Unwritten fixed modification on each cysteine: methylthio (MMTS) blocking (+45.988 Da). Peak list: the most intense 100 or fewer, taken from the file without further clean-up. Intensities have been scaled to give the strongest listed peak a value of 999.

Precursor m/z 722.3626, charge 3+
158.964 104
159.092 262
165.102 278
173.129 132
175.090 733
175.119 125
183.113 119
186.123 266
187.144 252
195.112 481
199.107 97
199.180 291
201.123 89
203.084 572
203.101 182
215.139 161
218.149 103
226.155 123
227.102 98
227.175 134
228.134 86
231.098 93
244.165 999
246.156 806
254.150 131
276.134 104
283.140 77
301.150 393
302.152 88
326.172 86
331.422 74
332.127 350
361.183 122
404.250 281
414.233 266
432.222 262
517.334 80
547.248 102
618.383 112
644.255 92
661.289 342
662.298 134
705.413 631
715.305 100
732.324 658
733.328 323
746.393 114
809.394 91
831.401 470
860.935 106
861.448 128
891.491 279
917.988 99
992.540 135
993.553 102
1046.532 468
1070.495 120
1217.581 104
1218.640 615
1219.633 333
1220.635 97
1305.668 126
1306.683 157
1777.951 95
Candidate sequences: {"AMELTEGKSPETWSTLGSIK": "very high"}
Mods: none
Formula: C94H153N23O33S
Monoisotopic mass: 2164.0722 Da
Precursor mass error: -2.9 ppm
Share of listed intensity explained: 38%
From protein: Assembly chaperone of RPL4 (ACL4, Q03771)
Species: Saccharomyces cerevisiae
Marked peaks:
mz,ion
159.092,immonium W
175.090,a2
203.084,b2
332.127,b3
404.250,y4
517.334,y5
618.383,y6
705.413,y7
732.324,b7
733.328,b7+i
860.935,y16^2
891.491,y8
992.540,y9
1218.640,y11
1219.633,y11+i
1220.635,y11+2i
1305.668,y12

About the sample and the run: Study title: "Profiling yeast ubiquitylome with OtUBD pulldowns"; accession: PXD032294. The sample was sourced from Saccharomyces cerevisiae. Conditions of this sample: material: whole cell lysate, affinity pulldown eluate; medium: YPD; time: mid-exponential phase. Enzyme used for proteolysis: trypsin. The instrument used was Q Exactive.